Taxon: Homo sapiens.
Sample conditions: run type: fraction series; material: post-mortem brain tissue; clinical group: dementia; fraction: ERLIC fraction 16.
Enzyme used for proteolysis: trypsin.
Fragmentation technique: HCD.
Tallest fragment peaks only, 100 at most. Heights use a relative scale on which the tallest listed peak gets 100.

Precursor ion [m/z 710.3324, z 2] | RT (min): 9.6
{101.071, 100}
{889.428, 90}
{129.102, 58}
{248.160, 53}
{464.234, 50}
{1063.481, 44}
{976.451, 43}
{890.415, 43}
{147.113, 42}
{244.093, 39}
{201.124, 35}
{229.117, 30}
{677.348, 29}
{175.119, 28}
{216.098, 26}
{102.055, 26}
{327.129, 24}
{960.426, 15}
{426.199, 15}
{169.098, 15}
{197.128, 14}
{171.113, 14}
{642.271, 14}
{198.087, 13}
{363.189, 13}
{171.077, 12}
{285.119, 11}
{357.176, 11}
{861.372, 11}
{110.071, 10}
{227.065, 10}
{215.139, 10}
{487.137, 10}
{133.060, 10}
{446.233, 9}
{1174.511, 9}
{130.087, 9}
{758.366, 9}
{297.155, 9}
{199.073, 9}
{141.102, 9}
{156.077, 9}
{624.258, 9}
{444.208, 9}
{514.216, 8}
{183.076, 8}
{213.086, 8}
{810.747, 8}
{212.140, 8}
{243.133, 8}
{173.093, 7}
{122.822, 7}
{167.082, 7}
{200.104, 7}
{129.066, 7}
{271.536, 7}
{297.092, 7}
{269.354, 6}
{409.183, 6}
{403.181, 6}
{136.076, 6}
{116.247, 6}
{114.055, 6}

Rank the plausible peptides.
LN[Deamidated]QSSPDNVTDTK - very strong

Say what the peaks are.
147.113 = y(1); 248.160 = y(2); 363.189 = y(3); 464.234 = y(4); 677.348 = y(6); 889.428 = y(8); 976.451 = y(9); 1063.481 = y(10); 229.117 = b(2); 357.176 = b(3); 444.208 = b(4); 129.102 = y(1)-H2O; 130.087 = y(1)-NH3; 446.233 = y(4)-H2O; 1174.511 = y(11)-NH3; 426.199 = b(4)-H2O; 514.216 = b(5)-NH3; 201.124 = a(2); 198.087 = internal QS-H2O; 213.086 = internal PD; 216.098 = internal QS; 244.093 = internal N[Deamidated]Q; 327.129 = internal PDN; 642.271 = internal PDNVTD; 101.071 = immonium Q

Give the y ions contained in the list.
y1, y2, y3, y4, y6, y8, y9 and y10.

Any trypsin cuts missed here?
No site was missed.

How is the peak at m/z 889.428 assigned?
Identity of m/z 889.428: y(8) - the last 8 residues (PDNVTDTK), charge 1+.

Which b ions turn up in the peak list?
b2, b3 and b4.